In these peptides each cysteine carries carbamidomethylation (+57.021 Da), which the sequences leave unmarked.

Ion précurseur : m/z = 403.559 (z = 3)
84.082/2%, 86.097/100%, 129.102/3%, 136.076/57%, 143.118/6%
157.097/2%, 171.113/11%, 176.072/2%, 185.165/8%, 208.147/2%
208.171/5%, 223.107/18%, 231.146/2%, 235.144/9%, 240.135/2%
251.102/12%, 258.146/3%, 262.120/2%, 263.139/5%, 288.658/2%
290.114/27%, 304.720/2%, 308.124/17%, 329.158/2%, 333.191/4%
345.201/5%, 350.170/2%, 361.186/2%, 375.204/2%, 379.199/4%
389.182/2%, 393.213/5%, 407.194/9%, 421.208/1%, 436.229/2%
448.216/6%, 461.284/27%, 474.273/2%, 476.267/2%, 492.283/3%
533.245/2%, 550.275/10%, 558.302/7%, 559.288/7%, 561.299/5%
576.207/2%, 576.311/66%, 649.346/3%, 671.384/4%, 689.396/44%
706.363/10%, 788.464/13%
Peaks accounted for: immonium K-NH3 = 84.082; immonium L/I = 86.097; y1-H2O = 129.102; immonium Y = 136.076; a2 = 143.118; b2 = 171.113; internal SY-CO = 223.107; y4²⁺ = 231.146; internal YV-CO = 235.144; b3-H2O = 240.135; internal SY = 251.102; b3 = 258.146; internal YV = 263.139; y5²⁺ = 288.658; internal GSY-H2O = 290.114; internal GSY = 308.124; internal N[Deamidated]GR = 329.158; y6²⁺ = 345.201; internal SYV = 350.170; a4 = 393.213; internal GSYV = 407.194; b4 = 421.208; y4 = 461.284; y8²⁺ = 476.267; y5-H2O = 558.302; y5-NH3 = 559.288; y5 = 576.311; y6-H2O = 671.384; y6 = 689.396; y7 = 788.464
Shortlist:
1. LGSYVIN[Deamidated]GRTK [almost certain, 99%]
Monoisotopic mass: 1207.6561 Da
Intensity explained: 85%
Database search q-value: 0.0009
Source protein: Prolyl hydroxylase EGLN2 (EGLN2, Q96KS0)
Organism: Homo sapiens
Precursor neutral mass: 1207.655 Da
Stretches of unproven order: L1-G2, G8-K11

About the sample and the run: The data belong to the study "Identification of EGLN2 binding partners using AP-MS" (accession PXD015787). Species sampled: Homo sapiens. Conditions of this sample: material: cell lysate GST pull-down; extract: GST affinity purification, tryptic peptides. Proteins were cut into peptides with trypsin. The mass spectrometer used was Q Exactive, with HCD as the fragmentation method.